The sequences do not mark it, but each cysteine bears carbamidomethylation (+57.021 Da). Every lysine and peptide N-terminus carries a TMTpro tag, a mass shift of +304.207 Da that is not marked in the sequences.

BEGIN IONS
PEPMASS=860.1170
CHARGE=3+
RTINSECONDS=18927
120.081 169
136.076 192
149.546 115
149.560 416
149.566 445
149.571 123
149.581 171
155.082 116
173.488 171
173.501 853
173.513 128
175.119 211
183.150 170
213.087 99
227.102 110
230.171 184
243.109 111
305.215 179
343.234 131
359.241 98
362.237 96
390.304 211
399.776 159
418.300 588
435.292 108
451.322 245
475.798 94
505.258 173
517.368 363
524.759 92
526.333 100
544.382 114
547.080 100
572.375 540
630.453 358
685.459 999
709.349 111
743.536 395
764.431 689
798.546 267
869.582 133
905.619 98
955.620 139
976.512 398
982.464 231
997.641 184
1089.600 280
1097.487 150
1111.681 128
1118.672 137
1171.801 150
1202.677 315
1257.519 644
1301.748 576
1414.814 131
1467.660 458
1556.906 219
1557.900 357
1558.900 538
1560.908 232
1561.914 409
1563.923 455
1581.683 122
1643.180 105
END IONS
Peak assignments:
b4: 685.459
y10: 1257.519
b3: 572.375
y12: 1467.660
b5: 798.546
y8: 982.464
y1: 175.119
b7: 997.641
tag ion: 305.215
y4: 505.258
imm(F): 120.081
y9: 1097.487
b6: 869.582
b8: 1111.681
a3: 544.382
y6: 709.349
b1: 362.237
Likeliest peptide: GPILLAQNPICDCLGFGICR, 0.99
Modifications: only the fixed ones | Formula: C106[13C]7H185N29[15N]2O31S3 | Monoisotopic mass: 2577.3190 Da | Matched intensity: 29% | Bonds covered: 13 of 19 | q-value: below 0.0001 | From protein: Polynucleotide 5'-hydroxyl-kinase NOL9 (Nol9, Q3TZX8) | Location: 610-629 | Taxon: Mus musculus | Order not shown by the fragments: P2-I3, P9-I10, C13-L14, G15-F16, G17-C19

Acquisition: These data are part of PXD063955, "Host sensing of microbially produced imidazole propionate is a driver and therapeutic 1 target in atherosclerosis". The sample comes from Mus musculus. Enzyme: trypsin. MS2 spectra: HCD, acquired on Orbitrap Fusion.